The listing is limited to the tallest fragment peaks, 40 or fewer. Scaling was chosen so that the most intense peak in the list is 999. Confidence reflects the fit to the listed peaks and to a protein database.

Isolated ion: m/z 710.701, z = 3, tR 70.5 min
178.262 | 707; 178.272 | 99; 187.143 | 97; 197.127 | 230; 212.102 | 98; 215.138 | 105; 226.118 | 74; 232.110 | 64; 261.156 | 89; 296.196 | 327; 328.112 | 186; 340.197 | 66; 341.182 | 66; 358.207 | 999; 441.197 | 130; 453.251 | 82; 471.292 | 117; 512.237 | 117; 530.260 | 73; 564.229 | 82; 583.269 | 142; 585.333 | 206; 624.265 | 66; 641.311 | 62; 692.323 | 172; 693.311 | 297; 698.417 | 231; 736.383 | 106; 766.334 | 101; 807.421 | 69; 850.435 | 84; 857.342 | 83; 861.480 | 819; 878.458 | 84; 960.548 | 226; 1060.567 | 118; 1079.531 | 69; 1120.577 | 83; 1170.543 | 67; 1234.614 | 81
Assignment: LTVPDDIAANC(+57.02)VYLNIPNK
Chance of being right: 0.99
Runners-up: -
Chemical formula: C94H152N24O30S; Theoretical neutral mass: 2129.0827 Da; Explained intensity: 69%; Backbone bonds with an ion: 11 of 18; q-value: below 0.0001
Annotated peaks: 358.207 y3; 861.480 y7; 296.196 b3-H2O; 698.417 y6; 197.127 b2-H2O; 960.548 y8; 585.333 y5; 328.112 internal PDD; 583.269 internal PDDIAA; 441.197 internal PDDI; 471.292 y4; 512.237 internal PDDIA; 736.383 b7-H2O; 215.138 b2; 212.102 internal PN; 187.143 a2; 261.156 y2; 878.458 b9-H2O; 1120.577 y9; 1234.614 y10; 807.421 b8-H2O; 1170.543 b11; 340.197 y3-H2O; 341.182 y3-NH3; 641.311 b6

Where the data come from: The sample was digested using trypsin. Fragment spectra were generated by HCD and measured on Orbitrap Fusion Lumos.